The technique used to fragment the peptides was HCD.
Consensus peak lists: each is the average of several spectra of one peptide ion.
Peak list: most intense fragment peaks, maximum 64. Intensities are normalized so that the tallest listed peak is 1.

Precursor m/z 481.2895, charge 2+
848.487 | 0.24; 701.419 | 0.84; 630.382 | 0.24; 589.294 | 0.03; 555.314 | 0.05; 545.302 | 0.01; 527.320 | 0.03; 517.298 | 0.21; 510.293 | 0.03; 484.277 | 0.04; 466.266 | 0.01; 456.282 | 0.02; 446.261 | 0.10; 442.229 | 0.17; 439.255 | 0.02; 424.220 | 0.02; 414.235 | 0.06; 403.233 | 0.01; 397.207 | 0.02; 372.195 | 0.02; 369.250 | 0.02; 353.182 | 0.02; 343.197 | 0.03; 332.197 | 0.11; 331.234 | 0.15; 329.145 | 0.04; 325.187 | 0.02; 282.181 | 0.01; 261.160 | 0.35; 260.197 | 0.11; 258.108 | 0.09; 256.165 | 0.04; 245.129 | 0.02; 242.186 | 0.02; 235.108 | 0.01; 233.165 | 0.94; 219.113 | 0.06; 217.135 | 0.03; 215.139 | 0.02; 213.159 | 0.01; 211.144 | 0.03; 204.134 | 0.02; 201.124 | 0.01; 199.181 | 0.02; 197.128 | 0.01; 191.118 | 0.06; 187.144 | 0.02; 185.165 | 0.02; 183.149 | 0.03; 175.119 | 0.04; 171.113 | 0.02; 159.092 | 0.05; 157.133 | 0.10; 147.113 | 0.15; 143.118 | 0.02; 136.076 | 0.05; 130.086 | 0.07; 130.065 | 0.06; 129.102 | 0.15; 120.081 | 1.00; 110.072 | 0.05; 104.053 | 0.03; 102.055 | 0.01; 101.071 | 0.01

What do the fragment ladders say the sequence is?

The precursor ion at m/z 481.2895 carries charge 2+, so its neutral mass is 960.564 Da.

y series, read from the C-terminus, starting from water plus a proton (19.018):
y1 147.113: +128.095 = K
y2 260.197: +113.084 = L/I
y3 331.234: +71.037 = A
y4 446.261: +115.027 = D
y5 517.298: +71.037 = A
y6 630.382: +113.084 = L/I
y7 701.419: +71.037 = A
y8 848.487: +147.068 = F
MH+ - last y ion: 113.08 = L/I

b series, N-terminal residue first, counted from a proton (1.007):
b2 261.160: +260.153 = a gap that could be F + L/I
b3 332.197: +71.037 = A

The peptide assignment is LFALADALK, for which the calculated mass is 960.564 Da. The ladders do not distinguish L from I.

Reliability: very strong, 99%
What each peak is: immonium F 120.081, y1-H2O 129.102, y1-NH3 130.086, y1 147.113, FA-CO internal 191.118, FA internal 219.113, a2 233.165, y2-H2O 242.186, ALA internal 256.165, ADA internal 258.108, y2 260.197, b2 261.160, y3 331.234, b3 332.197, FALA internal 403.233, y4 446.261, y5 517.298, y6 630.382, y7 701.419, y8 848.487